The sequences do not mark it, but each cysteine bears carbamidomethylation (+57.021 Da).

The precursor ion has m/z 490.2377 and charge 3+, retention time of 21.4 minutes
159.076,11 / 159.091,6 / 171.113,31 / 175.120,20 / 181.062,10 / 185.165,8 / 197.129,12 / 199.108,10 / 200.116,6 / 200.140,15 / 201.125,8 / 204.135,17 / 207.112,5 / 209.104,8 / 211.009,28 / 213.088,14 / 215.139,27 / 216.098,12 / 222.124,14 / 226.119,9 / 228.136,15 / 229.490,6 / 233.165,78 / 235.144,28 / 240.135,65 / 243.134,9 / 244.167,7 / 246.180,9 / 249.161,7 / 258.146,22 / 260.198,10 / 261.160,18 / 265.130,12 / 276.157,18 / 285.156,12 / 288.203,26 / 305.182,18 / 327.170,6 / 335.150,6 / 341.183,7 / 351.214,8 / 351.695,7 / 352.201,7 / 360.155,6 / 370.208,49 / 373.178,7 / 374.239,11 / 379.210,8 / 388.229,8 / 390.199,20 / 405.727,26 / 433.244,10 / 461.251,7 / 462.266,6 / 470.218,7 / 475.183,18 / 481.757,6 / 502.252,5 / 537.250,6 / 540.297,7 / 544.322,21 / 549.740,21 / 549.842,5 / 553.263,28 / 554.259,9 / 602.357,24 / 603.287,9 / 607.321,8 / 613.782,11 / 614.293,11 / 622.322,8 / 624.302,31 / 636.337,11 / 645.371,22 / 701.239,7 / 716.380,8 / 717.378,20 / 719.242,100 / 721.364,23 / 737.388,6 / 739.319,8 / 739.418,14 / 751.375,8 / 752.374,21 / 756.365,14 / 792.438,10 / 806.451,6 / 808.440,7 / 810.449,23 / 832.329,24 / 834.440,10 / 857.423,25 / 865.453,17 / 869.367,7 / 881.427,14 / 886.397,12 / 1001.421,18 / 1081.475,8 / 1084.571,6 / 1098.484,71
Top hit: IEKPDFDAYNEK
Conf.: 99%
Modified residues: none | Monoisotopic mass: 1467.6882 Da | Precursor mass error: +2.1 ppm | Matched intensity: 20%
Annotation: a2 215.139 | b2 243.134 | y2-H2O 258.146 | y2 276.157 | y3-NH3 373.178 | y3 390.199 | y9++ 549.740 | y4 553.263 | y10++ 613.782 | y5 624.302 | y6 739.319 | y7-NH3 869.367 | y7 886.397 | y8 1001.421 | y9 1098.484
Likely interfering peptide: LGYTGVVNR, charge 2, m/z 489.77; its peaks: b2 171.113 | y1 175.120 | y3 388.229 | y5 544.322 | y6 645.371 | y8 865.453

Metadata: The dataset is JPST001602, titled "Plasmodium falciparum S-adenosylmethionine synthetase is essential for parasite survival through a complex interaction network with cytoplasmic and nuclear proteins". Sample details: organism: Plasmodium falciparum; strain: NF54; extract: streptavidin pull-down of biotinylated proteins; method: nanoLC-MS/MS Orbitrap Exploris 480 DDA positive mode. Peptides were produced with trypsin as the protease. Fragmentation technique: HCD.